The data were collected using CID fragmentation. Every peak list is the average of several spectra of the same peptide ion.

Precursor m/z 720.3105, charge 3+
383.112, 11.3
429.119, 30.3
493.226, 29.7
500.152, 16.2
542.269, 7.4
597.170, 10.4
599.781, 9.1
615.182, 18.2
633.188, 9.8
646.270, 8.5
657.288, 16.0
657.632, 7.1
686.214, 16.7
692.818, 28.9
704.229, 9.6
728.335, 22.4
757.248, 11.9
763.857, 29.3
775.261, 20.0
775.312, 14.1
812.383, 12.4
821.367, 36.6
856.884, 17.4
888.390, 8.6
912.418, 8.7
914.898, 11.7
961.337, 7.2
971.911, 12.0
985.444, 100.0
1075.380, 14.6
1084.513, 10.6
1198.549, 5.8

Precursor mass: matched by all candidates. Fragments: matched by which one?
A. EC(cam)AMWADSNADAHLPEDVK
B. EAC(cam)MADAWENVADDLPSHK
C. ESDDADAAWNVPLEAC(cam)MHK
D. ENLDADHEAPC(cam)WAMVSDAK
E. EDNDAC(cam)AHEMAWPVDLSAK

C = ESDDADAAWNVPLEAC(cam)MHK. b and y ions matched in the spectrum: 0 for A, 0 for B, 19 for C, 0 for D and 0 for E.

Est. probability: 99%
Labelled peaks:
- b4-H2O, 429.119
- y8 2+, 493.226
- b5-H2O, 500.152
- y10 2+, 599.781
- b6-H2O, 615.182
- b6, 633.188
- y5, 646.270
- b7-H2O, 686.214
- y11 2+, 692.818
- b7, 704.229
- y12 2+, 728.335
- b8-H2O, 757.248
- y13 2+, 763.857
- b8, 775.261
- y6, 775.312
- y14 2+, 821.367
- y15 2+, 856.884
- y7, 888.390
- b9, 961.337
- y17 2+, 971.911
- y8, 985.444
- b10, 1075.380
- y9, 1084.513
- y10, 1198.549